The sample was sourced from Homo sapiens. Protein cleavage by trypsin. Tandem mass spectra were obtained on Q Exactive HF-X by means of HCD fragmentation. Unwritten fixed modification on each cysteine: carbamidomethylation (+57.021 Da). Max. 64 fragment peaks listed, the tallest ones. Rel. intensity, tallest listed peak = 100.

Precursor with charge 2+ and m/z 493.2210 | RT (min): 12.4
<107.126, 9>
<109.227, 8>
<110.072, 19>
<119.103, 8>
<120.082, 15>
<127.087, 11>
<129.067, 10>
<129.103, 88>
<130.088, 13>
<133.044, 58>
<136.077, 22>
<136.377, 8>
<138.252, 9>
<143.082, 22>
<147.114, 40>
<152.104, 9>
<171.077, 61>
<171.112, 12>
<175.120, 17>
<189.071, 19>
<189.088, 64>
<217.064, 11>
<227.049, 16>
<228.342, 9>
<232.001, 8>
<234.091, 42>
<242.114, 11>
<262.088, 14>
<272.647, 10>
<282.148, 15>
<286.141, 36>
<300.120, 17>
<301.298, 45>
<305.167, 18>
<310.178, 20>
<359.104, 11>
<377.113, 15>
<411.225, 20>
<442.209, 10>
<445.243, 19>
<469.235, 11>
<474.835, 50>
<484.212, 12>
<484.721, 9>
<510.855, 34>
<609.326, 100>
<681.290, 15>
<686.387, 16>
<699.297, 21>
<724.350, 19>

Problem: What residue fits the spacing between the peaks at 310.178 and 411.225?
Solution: Peak-to-peak difference 101.047; matches threonine (T), residue mass 101.048.

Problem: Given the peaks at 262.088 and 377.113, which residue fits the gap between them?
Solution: Here the gap is 115.025, a match for aspartate (D) with its residue mass of 115.027.

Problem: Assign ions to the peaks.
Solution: [(147.114, "y1"), (310.178, "y2"), (411.225, "y3"), (609.326, "y5"), (305.167, "y5²⁺"), (724.350, "y6"), (262.088, "b2"), (377.113, "b3"), (129.103, "y1-H2O"), (130.088, "y1-NH3"), (359.104, "b3-H2O"), (133.044, "a1"), (234.091, "a2"), (484.212, "precursor-H2O²⁺"), (136.077, "imm. Y")]

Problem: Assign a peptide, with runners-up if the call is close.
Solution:
1. CTDPTTYK, very strong